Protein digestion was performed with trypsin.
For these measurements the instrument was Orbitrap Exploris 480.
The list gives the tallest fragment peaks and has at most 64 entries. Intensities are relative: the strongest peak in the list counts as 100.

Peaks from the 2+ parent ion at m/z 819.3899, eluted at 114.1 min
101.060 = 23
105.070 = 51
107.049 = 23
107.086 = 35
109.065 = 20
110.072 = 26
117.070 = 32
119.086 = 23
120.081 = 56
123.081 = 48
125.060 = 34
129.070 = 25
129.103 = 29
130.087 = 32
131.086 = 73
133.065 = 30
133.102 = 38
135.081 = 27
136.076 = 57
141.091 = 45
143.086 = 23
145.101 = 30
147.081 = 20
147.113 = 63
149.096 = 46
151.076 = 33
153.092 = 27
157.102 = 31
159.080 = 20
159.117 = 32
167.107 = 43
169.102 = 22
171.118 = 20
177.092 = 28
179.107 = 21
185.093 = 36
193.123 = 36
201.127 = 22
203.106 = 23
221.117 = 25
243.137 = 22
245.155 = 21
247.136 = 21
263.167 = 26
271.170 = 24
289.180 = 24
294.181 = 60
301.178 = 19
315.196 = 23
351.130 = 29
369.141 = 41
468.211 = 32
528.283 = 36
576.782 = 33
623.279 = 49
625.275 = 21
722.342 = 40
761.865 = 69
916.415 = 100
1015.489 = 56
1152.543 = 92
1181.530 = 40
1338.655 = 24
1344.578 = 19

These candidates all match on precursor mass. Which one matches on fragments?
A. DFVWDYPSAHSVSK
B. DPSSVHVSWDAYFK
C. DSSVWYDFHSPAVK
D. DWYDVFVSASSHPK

B: DPSSVHVSWDAYFK.

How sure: 90%
What each peak is: 916.415 = y7; 1152.543 = y9; 761.865 = y13++; 147.113 = y1; 294.181 = y2; 136.076 = Imm-Y; 1015.489 = y8; 120.081 = Imm-F; 623.279 = b6; 369.141 = b4-H2O; 722.342 = b7; 1181.530 = b11; 528.283 = y4; 185.093 = a2; 576.782 = y9++; 130.087 = y1-NH3; 468.211 = b5-H2O; 129.103 = y1-H2O; 110.072 = Imm-H; 1338.655 = y11; 1344.578 = b12